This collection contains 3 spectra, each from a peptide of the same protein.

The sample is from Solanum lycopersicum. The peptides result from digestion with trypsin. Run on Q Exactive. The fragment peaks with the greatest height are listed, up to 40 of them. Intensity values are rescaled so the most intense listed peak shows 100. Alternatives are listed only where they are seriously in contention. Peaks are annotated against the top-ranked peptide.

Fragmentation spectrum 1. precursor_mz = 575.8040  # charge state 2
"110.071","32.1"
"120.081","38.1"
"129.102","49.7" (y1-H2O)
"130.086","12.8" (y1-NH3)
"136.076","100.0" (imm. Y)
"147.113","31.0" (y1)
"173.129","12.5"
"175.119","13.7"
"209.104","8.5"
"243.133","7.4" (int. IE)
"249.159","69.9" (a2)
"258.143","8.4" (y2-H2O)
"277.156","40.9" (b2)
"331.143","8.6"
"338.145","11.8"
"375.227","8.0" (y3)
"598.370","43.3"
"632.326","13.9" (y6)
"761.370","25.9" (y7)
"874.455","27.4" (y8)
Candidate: LYIEAGEVEK (99%)

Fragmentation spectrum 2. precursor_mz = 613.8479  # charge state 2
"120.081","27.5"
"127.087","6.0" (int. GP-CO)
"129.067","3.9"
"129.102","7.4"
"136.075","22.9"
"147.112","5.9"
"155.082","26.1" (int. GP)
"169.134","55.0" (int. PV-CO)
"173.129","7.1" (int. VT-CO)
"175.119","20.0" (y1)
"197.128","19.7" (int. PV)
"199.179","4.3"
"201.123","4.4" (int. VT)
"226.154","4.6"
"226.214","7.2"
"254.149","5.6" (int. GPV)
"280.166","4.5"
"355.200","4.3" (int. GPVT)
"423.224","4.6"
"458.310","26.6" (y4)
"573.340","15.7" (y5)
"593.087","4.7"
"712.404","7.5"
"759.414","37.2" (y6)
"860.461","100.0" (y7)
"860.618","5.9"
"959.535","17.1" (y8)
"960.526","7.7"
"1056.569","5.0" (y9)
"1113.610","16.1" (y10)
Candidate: IGPVTWDALVR (99%)

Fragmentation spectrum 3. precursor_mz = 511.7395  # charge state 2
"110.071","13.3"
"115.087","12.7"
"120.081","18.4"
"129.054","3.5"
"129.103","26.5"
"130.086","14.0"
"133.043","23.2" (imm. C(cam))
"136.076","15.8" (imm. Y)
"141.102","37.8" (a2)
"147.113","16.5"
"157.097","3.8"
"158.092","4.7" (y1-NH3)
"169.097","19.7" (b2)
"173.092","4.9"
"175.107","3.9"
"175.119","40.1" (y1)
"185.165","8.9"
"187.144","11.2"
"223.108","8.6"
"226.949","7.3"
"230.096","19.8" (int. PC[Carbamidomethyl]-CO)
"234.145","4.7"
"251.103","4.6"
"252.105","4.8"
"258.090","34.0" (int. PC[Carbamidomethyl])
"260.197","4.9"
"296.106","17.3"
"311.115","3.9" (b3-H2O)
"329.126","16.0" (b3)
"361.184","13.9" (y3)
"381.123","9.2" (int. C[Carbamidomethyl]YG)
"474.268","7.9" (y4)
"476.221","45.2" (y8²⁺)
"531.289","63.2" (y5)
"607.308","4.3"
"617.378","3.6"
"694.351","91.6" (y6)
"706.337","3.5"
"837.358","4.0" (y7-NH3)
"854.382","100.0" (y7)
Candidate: APC[Carbamidomethyl]YGIADR (99%)

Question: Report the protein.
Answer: PROP1-like PPR domain-containing protein (LOC778342, A0A3Q7J6U5).

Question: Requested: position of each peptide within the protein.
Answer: IGPVTWDALVR (496-506), LYIEAGEVEK (507-516), APCYGIADR (584-592).

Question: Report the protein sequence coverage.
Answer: Residue count: 30 covered of 624 total (5%).